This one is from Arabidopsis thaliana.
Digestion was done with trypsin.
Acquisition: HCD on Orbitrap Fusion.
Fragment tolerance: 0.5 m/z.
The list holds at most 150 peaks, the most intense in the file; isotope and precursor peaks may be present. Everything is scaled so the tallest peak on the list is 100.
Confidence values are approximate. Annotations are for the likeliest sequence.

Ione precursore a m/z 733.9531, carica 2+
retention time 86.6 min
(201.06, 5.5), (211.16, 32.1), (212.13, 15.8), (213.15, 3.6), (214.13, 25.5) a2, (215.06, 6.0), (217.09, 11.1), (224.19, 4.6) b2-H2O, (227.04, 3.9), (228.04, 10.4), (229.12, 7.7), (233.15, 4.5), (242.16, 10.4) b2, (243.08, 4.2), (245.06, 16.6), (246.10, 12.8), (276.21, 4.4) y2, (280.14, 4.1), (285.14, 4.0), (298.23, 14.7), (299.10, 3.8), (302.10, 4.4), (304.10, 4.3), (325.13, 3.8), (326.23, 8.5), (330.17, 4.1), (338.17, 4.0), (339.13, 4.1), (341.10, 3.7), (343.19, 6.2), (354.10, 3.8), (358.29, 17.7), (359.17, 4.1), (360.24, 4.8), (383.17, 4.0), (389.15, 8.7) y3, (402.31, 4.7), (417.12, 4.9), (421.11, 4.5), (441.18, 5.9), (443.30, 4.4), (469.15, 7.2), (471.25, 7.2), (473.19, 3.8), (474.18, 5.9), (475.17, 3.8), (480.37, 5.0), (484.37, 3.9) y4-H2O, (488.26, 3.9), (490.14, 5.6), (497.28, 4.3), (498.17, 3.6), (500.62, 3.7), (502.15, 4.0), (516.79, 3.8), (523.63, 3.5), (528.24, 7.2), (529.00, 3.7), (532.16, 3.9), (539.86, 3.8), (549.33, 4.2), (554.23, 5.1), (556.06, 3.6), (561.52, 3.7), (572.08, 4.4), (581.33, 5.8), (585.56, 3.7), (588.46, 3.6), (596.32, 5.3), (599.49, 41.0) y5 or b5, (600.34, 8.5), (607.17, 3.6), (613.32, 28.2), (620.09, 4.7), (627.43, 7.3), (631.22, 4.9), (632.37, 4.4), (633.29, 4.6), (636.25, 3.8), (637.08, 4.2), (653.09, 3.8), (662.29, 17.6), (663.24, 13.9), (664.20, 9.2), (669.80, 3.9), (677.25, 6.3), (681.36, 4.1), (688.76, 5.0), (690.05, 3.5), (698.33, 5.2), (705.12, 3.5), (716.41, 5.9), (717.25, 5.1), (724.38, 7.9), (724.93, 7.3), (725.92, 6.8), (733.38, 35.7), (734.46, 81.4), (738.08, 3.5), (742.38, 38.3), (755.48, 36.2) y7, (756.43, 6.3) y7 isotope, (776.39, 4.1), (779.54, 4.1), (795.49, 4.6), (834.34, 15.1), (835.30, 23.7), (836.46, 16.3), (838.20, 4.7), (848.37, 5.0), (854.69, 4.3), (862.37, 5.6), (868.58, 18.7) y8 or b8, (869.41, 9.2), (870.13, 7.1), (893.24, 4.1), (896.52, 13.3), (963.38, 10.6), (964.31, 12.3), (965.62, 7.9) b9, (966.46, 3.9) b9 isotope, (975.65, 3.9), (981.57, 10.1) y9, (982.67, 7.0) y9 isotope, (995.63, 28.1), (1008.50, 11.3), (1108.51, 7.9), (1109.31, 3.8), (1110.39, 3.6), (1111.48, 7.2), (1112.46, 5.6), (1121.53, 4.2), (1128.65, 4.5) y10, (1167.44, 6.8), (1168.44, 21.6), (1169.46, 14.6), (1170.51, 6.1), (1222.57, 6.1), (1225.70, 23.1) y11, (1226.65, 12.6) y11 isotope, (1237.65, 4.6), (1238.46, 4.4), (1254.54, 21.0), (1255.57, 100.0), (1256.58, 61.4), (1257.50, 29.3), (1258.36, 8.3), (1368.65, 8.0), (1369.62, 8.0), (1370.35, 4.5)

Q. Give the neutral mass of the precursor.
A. The expression (m/z − 1.00728) × 2 evaluates to 1465.892 Da.

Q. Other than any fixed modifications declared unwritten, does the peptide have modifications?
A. No, none to report.

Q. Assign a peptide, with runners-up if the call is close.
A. QLPFLLGVPILEK
How sure: high
Lower-ranked matches: none

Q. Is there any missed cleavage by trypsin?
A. It has none.